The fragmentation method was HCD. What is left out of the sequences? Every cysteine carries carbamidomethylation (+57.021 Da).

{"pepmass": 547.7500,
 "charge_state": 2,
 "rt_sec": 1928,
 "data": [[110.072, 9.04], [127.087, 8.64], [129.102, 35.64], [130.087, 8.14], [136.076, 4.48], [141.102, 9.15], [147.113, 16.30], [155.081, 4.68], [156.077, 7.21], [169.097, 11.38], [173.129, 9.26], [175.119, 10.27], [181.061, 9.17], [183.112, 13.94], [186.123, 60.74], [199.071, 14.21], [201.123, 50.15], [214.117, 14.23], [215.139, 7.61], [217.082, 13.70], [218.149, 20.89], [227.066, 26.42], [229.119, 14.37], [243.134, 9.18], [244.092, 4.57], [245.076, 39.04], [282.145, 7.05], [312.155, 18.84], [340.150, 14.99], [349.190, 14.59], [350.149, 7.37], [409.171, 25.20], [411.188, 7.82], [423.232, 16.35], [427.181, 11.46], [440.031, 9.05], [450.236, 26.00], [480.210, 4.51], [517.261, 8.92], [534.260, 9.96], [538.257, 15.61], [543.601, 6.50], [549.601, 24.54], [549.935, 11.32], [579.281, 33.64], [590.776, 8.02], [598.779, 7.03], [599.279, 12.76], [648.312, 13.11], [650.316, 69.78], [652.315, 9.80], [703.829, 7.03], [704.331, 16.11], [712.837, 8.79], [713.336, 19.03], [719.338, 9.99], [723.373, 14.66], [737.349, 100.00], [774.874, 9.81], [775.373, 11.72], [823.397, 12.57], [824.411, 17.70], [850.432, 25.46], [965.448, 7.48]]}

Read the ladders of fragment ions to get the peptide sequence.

Converting the precursor at m/z 547.7500 (2+) to neutral mass gives 1093.485 Da.

y series, reading in from the C-terminus, initial value water plus a proton (19.018):
y1 147.113: +128.095 = K
y2 218.149: +71.036 = A
y3 349.190: +131.041 = M
y4 450.236: +101.046 = T
y5 579.281: +129.045 = E
y6 650.316: +71.035 = A
y7 737.349: +87.033 = S
y8 850.432: +113.083 = L/I
Gap from the last y ion to MH+: 244.06 = tentatively D + E, order unknown

Sequence with mass gaps: <gap 244.06>LSAETMAK. L is written for L/I.

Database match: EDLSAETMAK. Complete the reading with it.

244.06 = ED (calculated 244.070)
Calculated mass 1093.496 Da; observed 1093.485 Da.

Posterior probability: 90%
What each peak is: {"y1-H2O": 129.102, "y1-NH3": 130.087, "y1": 147.113, "y2-NH3": 201.123, "a2": 217.082, "y2": 218.149, "b2-H2O": 227.066, "internal-DL": 229.119, "b2": 245.076, "b3-H2O": 340.150, "y3": 349.190, "b4-H2O": 427.181, "y4": 450.236, "y5": 579.281, "y6": 650.316, "y7-H2O": 719.338, "y7": 737.349, "y8": 850.432}